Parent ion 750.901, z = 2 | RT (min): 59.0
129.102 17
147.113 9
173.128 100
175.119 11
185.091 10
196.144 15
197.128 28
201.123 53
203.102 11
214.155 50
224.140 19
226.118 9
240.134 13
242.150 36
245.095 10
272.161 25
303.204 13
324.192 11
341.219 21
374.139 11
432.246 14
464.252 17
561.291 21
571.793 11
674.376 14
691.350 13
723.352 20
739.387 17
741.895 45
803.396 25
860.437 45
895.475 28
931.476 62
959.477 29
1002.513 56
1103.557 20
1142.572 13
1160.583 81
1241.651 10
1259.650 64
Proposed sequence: QLVGTAAGEIEEGVK, secure
PTMs: none | Formula: C64H109N17O24 | Theoretical neutral mass: 1499.7831 Da | Explained intensity: 59% | Backbone bonds with an ion: 11 of 14 | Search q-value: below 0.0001 | Protein: MAG1 (MAG1, S8F4K6) | Location: 378-392 | Taxon: Toxoplasma gondii | Neutral mass: 1499.787 Da
Ions assigned: y1-H2O (129.10) | y1 (147.11) | a2 (214.16) | b2-H2O (224.14) | b2 (242.15) | y3 (303.20) | b3-NH3 (324.19) | b3 (341.22) | y4 (432.25) | y5 (561.29) | y12-H2O++ (571.79) | y6 (674.38) | p-H2O++ (741.90) | y8 (860.44) | y9 (931.48) | y10 (1002.51) | y11 (1103.56) | y12-H2O (1142.57) | y12 (1160.58) | y13-H2O (1241.65) | y13 (1259.65)

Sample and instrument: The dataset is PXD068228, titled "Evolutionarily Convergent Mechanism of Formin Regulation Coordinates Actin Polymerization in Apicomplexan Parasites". Sample: Toxoplasma gondii ME49. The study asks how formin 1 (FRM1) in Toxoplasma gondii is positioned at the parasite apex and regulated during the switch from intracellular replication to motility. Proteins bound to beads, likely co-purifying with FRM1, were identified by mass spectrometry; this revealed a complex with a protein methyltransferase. Sample details: strain: ME49; extract: in-gel tryptic digest. Digestion was done with trypsin. Instrument used: Orbitrap Eclipse.